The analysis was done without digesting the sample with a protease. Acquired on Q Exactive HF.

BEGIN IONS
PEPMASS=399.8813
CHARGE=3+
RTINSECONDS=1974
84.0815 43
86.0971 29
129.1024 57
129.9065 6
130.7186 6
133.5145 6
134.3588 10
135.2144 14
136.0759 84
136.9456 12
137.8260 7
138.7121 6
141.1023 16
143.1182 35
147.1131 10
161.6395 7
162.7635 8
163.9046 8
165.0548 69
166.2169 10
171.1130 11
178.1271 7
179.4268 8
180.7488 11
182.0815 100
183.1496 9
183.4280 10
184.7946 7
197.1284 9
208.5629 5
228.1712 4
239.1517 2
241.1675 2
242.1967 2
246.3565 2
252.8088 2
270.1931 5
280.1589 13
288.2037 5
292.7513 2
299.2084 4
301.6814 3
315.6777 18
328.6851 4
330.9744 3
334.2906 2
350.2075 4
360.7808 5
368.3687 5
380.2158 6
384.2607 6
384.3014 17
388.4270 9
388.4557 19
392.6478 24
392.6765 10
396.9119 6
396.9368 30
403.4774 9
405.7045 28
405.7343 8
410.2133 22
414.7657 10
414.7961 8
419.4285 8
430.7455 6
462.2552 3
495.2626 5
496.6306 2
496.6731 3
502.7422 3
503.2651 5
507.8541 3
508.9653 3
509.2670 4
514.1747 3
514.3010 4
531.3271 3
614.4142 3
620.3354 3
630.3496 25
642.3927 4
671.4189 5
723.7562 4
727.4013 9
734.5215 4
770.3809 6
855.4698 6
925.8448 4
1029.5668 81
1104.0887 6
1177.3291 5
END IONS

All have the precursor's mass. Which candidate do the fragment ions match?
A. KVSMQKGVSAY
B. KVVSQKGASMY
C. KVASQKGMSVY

C, namely KVASQKGMSVY. Matching the b and y ions to the spectrum gives 3 for A, 2 for B and 6 for C.

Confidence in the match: 0.99
Fragment assignments: immonium K-NH3 at 84.0815, immonium Y at 136.0759, b3-H2O(2+) at 141.1023, y1 at 182.0815, b2 at 228.1712, b3 at 299.2084, b7(2+) at 350.2075, b5 at 514.3010, b6 at 642.3927